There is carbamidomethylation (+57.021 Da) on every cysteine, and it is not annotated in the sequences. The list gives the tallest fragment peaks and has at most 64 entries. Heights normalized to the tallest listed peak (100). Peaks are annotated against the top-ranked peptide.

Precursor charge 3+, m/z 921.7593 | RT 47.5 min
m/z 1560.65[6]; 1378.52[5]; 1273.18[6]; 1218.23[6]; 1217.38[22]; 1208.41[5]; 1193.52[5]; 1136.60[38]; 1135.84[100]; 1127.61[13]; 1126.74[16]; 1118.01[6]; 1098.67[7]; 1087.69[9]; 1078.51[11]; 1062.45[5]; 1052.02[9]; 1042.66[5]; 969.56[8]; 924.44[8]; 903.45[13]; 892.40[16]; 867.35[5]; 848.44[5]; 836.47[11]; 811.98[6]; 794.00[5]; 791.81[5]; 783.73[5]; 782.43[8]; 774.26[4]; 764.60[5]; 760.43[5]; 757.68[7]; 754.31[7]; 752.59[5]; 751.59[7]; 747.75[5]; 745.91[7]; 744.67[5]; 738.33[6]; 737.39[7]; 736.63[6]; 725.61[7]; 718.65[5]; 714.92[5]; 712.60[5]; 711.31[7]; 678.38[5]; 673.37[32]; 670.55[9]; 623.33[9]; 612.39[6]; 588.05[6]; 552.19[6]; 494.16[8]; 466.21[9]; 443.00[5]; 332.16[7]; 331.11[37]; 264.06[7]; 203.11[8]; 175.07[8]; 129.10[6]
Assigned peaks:
| m/z | ion |
|---|---|
| 552.19 | y4 |
| 623.33 | y5 |
| 892.40 | y8 |
| 1078.51 | y10 |
| 1193.52 | y11 |
| 1135.84 | y22++ |
| 1217.38 | y23++ |
| 203.11 | b2 |
| 331.11 | b3 |
| 494.16 | b4 |
| 129.10 | y1-H2O |
| 1042.66 | y20-H2O++ |
| 1126.74 | y22-H2O++ |
| 175.07 | a2 |
| 466.21 | a4 |
Likeliest peptide: MAQYPATNVEVAGHTDSVGPDAYNQK (prob. 90%)
Calculated monoisotopic mass: 2762.2606 Da; Intensity explained: 42%; Cleavages seen: 8 of 25; Neutral mass: 2762.256 Da; Cleavage: one end was not made by the enzyme

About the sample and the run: The digesting enzyme was trypsin. Acquisition details: instrument Orbitrap Fusion, fragmentation HCD. Expect fragment mass errors of up to 0.5 m/z.